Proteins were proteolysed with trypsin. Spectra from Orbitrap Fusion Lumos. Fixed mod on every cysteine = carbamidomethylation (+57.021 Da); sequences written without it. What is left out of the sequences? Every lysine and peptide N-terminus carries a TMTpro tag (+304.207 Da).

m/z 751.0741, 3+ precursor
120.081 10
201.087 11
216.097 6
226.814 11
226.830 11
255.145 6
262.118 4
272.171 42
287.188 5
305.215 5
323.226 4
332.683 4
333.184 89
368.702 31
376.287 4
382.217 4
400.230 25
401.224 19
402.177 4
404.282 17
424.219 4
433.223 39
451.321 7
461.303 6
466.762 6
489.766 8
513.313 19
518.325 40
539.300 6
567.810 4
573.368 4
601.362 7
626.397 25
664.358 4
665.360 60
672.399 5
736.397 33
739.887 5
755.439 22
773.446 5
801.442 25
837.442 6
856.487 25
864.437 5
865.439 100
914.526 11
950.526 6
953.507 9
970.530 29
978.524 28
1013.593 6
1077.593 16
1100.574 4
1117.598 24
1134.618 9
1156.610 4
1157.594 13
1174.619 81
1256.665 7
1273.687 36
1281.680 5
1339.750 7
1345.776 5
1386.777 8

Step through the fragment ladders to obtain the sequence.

At charge 3+, a precursor m/z of 751.0741 gives a neutral mass of 2250.200 Da.

Here is the y series, read from the C-terminus and starting from water plus a proton (19.018):
y2 272.171: +253.153 = a gap that may be P + R (this step gives no order)
y3 400.230: +128.059 = Q
y4 513.313: +113.083 = L/I
y5 626.397: +113.084 = L/I
y6 755.439: +129.042 = E
y7 856.487: +101.048 = T
y8 970.530: +114.043 = N
y9 1117.598: +147.068 = F
y10 1174.619: +57.021 = G
y11 1273.687: +99.068 = V
y12 1386.777: +113.090 = L/I
MH+ exceeds the last y ion by 864.43, corresponding to an unresolved gap

b ladder, starting at 1.007 for a proton, read from the N-terminus:
b1 404.282: +403.275 = V with the terminal +304.21
b2 461.303: +57.021 = G
b3 518.325: +57.022 = G
b4 665.360: +147.035 = M(+15.99)
b5 736.397: +71.037 = A
b6 865.439: +129.042 = E
b7 978.524: +113.085 = L/I
b8 1077.593: +99.069 = V
b9 1134.618: +57.025 = G
b10 1281.680: +147.062 = F

What the steps support is VGGM(ox)AELVGFNTELLQ<gap 253.153>; they leave the rest open. I and L are not distinguished.

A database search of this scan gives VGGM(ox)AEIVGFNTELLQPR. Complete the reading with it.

253.153 Da is PR, whose residues add up to 253.154.
Whole peptide: calculated 2250.200 Da, measured 2250.200.

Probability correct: 99%
Fragment annotation: imm. F = 120.081, int. AE = 201.087, int. NT = 216.097, y2-NH3 = 255.145, int. FN = 262.118, y2 = 272.171, intact tag = 305.215, a1 = 376.287, y3-H2O = 382.217, y3 = 400.230, b1 = 404.282, b2 = 461.303, y4 = 513.313, b3 = 518.325, b4-CH4SO = 601.362, y5 = 626.397, b4 = 665.360, b5-CH4SO = 672.399, b5 = 736.397, y6 = 755.439, b6-CH4SO = 801.442, a6 = 837.442, y7 = 856.487, b6 = 865.439, b7-CH4SO = 914.526, a7 = 950.526, y8-NH3 = 953.507, y8 = 970.530, b7 = 978.524, b8-CH4SO = 1013.593, b8 = 1077.593, y9-NH3 = 1100.574, y9 = 1117.598, b9 = 1134.618, y10-H2O = 1156.610, y10-NH3 = 1157.594, y10 = 1174.619, y11-NH3 = 1256.665, y11 = 1273.687, b10 = 1281.680, y12 = 1386.777